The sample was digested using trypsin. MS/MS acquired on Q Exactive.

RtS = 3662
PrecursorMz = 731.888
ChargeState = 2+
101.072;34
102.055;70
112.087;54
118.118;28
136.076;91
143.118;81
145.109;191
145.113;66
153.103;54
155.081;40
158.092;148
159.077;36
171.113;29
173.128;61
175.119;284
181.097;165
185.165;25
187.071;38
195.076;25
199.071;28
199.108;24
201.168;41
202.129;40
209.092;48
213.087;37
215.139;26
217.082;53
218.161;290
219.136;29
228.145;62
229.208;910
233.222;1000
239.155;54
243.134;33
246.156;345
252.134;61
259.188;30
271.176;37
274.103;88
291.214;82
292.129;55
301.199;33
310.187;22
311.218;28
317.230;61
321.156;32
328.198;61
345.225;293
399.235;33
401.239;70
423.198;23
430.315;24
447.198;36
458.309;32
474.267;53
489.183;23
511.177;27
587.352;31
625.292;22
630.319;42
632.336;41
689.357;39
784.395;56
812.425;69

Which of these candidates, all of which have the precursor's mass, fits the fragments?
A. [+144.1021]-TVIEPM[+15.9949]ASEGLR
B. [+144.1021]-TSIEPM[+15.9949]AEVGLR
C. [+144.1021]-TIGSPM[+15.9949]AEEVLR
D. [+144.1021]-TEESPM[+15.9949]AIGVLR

A ([+144.1021]-TVIEPM[+15.9949]ASEGLR). Matched b and y ion counts: 7 for A, 3 for B, 2 for C and 2 for D.

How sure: 98%
Peak identities: [(102.06, "E immonium"), (112.09, "R-NH3 immonium"), (145.11, "cleaved tag"), (158.09, "y1-NH3"), (175.12, "y1"), (218.16, "a1"), (246.16, "b1"), (271.18, "y2-NH3"), (274.10, "internal-SEG"), (317.23, "a2"), (328.20, "y3-NH3"), (345.23, "b2"), (430.32, "a3"), (458.31, "b3"), (474.27, "y4"), (587.35, "b4"), (632.34, "y6"), (812.43, "y8-CH4SO")]